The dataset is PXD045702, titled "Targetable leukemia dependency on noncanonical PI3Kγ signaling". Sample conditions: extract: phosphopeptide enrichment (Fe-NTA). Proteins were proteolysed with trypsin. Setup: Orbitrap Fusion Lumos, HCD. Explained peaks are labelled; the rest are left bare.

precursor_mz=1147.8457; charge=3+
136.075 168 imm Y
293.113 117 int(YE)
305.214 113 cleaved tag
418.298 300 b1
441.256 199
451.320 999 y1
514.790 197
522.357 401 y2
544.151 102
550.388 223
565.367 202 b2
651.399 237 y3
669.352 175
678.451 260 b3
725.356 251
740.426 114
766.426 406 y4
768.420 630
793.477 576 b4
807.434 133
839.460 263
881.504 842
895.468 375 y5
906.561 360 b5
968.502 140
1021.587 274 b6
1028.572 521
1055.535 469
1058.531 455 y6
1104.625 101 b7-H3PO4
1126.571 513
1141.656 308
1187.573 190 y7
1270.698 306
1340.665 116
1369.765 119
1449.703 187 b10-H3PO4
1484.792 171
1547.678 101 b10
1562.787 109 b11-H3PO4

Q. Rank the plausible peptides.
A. [TMTpro]-IFLDLDT[Phospho]DDDLNSDDYEYEDEAK[TMTpro] [99%]

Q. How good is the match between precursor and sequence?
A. With a calculated m/z of 1147.8475, the error comes to -1.5 ppm.